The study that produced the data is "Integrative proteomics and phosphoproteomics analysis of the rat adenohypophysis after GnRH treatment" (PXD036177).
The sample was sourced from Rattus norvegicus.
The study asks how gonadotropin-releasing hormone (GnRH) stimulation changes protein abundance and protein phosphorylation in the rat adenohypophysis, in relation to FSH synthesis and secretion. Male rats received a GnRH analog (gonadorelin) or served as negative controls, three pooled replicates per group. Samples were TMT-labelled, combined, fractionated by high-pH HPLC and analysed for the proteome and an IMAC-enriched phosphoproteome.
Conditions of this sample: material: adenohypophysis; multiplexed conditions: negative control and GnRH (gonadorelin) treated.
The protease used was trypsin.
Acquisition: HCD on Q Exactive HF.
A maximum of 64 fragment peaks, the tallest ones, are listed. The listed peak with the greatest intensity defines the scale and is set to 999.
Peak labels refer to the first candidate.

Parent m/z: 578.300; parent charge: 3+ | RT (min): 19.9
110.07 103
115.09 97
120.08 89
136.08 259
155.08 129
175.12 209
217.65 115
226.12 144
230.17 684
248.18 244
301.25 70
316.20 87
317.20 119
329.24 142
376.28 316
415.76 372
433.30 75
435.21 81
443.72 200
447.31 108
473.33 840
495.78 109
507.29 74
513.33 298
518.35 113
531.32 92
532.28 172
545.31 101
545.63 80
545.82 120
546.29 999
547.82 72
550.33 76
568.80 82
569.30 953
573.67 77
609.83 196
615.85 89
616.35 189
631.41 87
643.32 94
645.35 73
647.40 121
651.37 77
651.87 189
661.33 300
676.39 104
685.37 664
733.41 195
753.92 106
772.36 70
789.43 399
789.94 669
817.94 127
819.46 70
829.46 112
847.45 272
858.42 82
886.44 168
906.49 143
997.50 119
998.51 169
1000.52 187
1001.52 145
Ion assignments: 230.17 [tag ion]; 661.33 [y6]; 513.33 [b3]; 847.45 [b6]; 136.08 [imm. Y]; 175.12 [y1]; 443.72 [y8++]; 733.41 [b5]; 532.28 [y5]; 886.44 [y8]; 317.20 [b1]; 676.39 [b4]; 643.32 [y6-H2O]; 435.21 [y8-NH3++]; 772.36 [y7-NH3]; 819.46 [a6]
Putative peptide: (+229.16)-SPVYGNPQETAQGR
Chance of being right: 99%
PTMs: a TMT 6/10/11-plex tag on the N-terminus
Bonds covered: 8 of 13
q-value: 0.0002
Taxon: Rattus norvegicus
Residues the ladder does not order: P2-V3, P7-Q8, T10-G13